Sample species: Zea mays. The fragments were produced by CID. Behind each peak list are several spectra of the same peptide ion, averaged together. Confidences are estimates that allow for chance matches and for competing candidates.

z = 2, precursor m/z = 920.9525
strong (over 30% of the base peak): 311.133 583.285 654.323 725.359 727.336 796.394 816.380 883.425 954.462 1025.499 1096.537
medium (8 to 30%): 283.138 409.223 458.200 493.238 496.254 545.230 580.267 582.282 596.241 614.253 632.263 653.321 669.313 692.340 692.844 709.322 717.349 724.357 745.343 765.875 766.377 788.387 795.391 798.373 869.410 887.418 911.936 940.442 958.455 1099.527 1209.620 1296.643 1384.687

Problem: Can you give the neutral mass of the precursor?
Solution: Taking the proton mass 1.00728 off the m/z and then multiplying by 2 gives 1839.890 Da.

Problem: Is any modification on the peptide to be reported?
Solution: The answer is no.

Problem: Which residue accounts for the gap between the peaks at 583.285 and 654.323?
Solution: The spacing of 71.038 matches alanine (A), whose residue mass is 71.037.

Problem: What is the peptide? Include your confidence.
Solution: YFFSSLAAASAAASSPHR
How sure: secure, 99%

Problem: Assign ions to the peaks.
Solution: 283.138 (a2), 311.133 (b2), 409.223 (y3), 458.200 (b3), 496.254 (y4), 545.230 (b4), 583.285 (y5), 614.253 (b5-H2O), 632.263 (b5), 654.323 (y6), 692.340 (y15(2+)), 692.844 (y15(2+) isotope), 717.349 (a6), 725.359 (y7), 727.336 (b6-H2O), 745.343 (b6), 765.875 (y16(2+)), 766.377 (y16(2+) isotope), 788.387 (a7), 796.394 (y8), 798.373 (b7-H2O), 816.380 (b7), 869.410 (b8-H2O), 883.425 (y9), 887.418 (b8), 911.936 (p-H2O(2+)), 940.442 (b9-H2O), 954.462 (y10), 958.455 (b9), 1025.499 (y11), 1096.537 (y12), 1209.620 (y13), 1296.643 (y14)

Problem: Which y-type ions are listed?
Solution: y3, y4, y5, y6, y7, y8, y9, y10, y11, y12, y13, y14, y15 and y16.

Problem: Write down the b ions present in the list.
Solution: b2, b3, b4, b5, b6, b7, b8 and b9.

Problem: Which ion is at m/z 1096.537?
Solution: m/z 1096.537 is identified as y12, representing the last 12 residues (AAASAAASSPHR), charge 1+.